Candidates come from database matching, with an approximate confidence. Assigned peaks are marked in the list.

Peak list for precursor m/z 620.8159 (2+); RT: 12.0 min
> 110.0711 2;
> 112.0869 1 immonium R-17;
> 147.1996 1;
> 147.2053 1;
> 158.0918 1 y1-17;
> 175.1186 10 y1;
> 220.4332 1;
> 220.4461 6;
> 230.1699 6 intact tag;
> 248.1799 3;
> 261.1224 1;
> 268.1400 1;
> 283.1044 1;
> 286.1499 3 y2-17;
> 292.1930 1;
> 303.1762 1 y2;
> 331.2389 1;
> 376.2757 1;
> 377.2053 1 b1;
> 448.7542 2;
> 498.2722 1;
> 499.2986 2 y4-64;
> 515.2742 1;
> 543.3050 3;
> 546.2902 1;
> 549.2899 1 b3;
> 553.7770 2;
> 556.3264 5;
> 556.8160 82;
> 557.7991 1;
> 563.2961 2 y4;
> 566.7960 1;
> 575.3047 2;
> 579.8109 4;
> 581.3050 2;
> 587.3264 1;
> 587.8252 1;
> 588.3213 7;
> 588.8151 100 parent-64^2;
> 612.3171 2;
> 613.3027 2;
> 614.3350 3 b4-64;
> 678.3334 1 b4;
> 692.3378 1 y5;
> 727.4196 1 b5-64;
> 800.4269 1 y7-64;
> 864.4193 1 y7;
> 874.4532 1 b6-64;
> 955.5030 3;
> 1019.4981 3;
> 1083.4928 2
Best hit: [TMT6plex]-M[Oxidation]ATELM[Oxidation]QR
Reliability: 0.90
Monoisotopic mass: 1239.6154 Da; Precursor error: +1.5 ppm; Explained intensity: 48%; Cleavages seen: 5 of 7; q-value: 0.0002; Protein match: Motility protein (DQK91_14700, A0A6P1ZEW8); Position in protein: 22-29; Protein's organism: Oceanidesulfovibrio marinus

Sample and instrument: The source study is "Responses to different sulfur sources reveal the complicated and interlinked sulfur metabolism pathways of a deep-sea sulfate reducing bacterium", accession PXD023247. Source species: Oceanidesulfovibrio marinus. Peptides were generated by digestion with trypsin. The fragmentation method was HCD, and the measurements were made on Q Exactive Plus.